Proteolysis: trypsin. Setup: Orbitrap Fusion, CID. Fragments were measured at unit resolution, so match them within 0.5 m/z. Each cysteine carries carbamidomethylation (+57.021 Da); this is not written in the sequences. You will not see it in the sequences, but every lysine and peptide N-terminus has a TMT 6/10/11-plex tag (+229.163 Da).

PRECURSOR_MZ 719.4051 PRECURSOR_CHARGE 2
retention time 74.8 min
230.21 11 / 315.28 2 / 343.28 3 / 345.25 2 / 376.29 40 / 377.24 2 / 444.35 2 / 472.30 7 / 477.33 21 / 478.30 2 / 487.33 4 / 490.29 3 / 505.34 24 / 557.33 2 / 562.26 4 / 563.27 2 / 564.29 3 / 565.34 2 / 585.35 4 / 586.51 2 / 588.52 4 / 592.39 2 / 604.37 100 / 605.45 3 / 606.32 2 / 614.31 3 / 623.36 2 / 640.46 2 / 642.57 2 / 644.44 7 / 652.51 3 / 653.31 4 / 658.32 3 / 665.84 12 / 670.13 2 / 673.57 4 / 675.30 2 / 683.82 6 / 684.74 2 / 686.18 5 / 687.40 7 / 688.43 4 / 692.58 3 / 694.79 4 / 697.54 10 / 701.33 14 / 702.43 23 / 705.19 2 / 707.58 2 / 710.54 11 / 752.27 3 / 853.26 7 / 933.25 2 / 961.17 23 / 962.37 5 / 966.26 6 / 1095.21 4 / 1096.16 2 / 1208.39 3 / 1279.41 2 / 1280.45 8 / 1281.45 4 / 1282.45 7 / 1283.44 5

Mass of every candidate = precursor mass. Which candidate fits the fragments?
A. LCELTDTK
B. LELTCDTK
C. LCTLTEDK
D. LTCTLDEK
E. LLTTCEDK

The answer is B.

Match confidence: 99%
Peak identities: 315.28 is a1, 343.28 is b1, 376.29 is y1, 377.24 is y1 isotope, 472.30 is b2, 477.33 is y2, 478.30 is y2 isotope, 557.33 is a3, 585.35 is b3, 586.51 is b3 isotope, 592.39 is y3, 658.32 is a4, 686.18 is b4, 710.54 is precursor-H2O^2+, 752.27 is y4, 853.26 is y5, 961.17 is b6, 962.37 is b6 isotope